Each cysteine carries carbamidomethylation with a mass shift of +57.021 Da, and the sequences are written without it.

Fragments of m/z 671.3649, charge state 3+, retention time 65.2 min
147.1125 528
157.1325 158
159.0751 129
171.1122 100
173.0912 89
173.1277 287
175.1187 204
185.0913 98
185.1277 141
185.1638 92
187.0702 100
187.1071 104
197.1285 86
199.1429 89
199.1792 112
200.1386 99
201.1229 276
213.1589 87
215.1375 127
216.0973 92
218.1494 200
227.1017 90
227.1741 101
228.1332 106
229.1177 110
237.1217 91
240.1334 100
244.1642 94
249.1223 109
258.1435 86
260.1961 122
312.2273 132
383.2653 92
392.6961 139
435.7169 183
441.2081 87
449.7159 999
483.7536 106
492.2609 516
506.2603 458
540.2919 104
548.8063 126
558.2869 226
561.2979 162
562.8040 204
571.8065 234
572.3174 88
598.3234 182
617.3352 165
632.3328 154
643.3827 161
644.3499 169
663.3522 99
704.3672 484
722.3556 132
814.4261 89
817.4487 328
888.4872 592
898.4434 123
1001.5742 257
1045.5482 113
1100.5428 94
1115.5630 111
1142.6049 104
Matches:
1. FRTQGHGNIIALSSVAGQR (0.90)
Formula: C86H142N30O26 | Precursor mass error: +0.9 ppm | Matched intensity: 38% | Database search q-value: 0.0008 | Observed mass: 2011.073 Da | Stretches of unproven order: F1-G7, S14-Q18
Assigned peaks: 175.1187: y1+; 228.1332: internal VAG; 258.1435: b4-H2O++; 392.6961: b7++; 441.2081: b8-NH3++; 449.7159: b8++; 506.2603: b9++; 562.8040: b10++; 598.3234: b11++; 617.3352: y6+; 704.3672: y7+; 817.4487: y8+; 888.4872: y9+; 1001.5742: y10+

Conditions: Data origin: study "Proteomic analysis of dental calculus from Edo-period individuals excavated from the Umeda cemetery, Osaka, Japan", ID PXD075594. Conditions of this sample: organism: Homo sapiens; material: dental calculus (archaeological). Protein digestion was performed with trypsin. Instrument: Q Exactive Plus; fragmentation: HCD.